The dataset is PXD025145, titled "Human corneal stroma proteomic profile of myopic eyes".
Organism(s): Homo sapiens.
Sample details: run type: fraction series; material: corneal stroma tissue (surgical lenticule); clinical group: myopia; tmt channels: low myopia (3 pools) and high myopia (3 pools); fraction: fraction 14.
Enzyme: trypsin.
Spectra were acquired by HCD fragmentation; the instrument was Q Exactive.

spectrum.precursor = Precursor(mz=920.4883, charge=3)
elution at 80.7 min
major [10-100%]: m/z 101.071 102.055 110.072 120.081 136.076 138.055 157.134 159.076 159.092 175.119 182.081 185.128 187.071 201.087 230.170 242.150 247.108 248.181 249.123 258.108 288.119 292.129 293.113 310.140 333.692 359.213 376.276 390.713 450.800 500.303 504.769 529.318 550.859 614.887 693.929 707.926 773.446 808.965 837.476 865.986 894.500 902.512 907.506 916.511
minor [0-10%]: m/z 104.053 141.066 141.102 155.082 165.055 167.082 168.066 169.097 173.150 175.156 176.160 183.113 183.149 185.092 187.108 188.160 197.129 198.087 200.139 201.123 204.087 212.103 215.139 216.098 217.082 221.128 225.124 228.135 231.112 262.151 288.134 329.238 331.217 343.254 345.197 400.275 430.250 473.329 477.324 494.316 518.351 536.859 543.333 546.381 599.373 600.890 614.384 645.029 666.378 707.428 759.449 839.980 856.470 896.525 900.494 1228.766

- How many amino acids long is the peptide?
  Residues: 21.

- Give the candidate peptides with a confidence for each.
  (tmt)-EAIK(tmt)SLQWMAGGTFTGEALQY, probability 99%

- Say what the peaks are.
    101.07 Q immonium
  102.06 E immonium
  104.05 M immonium
  120.08 F immonium
  136.08 Y immonium
  159.09 W immonium
  182.08 y_1
  198.09 int. GGT-H2O
  216.10 int. GGT
  230.17 tag ion
  258.11 int. GEA
  288.12 int. TGE
  292.13 y_2-H2O
  293.11 y_2-NH3
  310.14 y_2
  331.22 a_1
  359.21 b_1
  430.25 b_2
  450.80 b_4++
  494.32 b_5++
  543.33 b_3
  550.86 b_6++
  614.89 b_7++
  707.93 b_8++
  773.45 b_9++
  808.97 b_10++
  837.48 b_11++
  865.99 b_12++
  907.51 b_13-H2O++
  916.51 b_13++
  1228.77 b_7

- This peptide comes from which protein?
  Collagen alpha-1(VI) chain (COL6A1, P12109), residues 689 to 709.

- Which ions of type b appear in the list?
  b1, b2, b3, b4, b5, b6, b7, b8, b9, b10, b11, b12 and b13.